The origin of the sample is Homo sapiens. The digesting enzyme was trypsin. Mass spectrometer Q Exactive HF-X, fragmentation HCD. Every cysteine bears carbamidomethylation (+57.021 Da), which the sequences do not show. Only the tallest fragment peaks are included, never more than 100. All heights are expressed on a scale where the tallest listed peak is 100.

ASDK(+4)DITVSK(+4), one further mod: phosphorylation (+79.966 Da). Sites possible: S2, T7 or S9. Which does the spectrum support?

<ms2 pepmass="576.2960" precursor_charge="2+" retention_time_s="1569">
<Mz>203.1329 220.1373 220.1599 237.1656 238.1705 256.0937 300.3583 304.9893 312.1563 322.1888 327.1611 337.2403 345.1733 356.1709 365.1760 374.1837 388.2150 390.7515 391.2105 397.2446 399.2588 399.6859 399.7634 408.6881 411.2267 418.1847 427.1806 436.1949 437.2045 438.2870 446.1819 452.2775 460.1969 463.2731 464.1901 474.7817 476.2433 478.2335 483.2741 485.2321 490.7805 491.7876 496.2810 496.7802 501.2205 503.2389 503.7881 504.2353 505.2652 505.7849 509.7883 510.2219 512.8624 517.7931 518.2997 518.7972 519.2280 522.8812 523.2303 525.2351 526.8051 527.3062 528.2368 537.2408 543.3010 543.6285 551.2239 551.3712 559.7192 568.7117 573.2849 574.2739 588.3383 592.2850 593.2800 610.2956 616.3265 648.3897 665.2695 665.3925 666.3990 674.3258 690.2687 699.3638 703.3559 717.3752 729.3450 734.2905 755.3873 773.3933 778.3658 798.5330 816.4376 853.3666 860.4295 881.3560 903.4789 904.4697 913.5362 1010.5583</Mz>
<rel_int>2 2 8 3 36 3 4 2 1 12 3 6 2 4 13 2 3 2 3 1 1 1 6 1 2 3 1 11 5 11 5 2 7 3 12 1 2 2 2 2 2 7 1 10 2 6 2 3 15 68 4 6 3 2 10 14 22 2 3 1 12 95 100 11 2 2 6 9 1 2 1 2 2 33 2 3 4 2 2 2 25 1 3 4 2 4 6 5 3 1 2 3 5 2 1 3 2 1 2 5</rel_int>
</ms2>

Ion(s) y(4) at 438.2870, y(5) at 551.3712 and y(6) at 666.3990: match for S2, no match for T7. A modification at S2 accounts for y(2) at 238.1705, y(4) at 438.2870 and y(6) at 666.3990, whereas one at S9 does not. The modified site is S2, giving AS(ph)DK(+4)DITVSK(+4).

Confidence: 0.99
Fragment matches: {"220.1599": "y(2)-18", "238.1705": "y(2)", "256.0937": "b(3)-98", "337.2403": "y(3)", "388.2150": "b(4)-98", "399.7634": "y(7)^2", "438.2870": "y(4)", "491.7876": "y(9)-98^2", "503.2389": "b(5)-98", "527.3062": "prec-98^2", "551.3712": "y(5)", "616.3265": "b(6)-98", "648.3897": "y(6)-18", "666.3990": "y(6)", "717.3752": "b(7)-98", "816.4376": "b(8)-98", "903.4789": "b(9)-98"}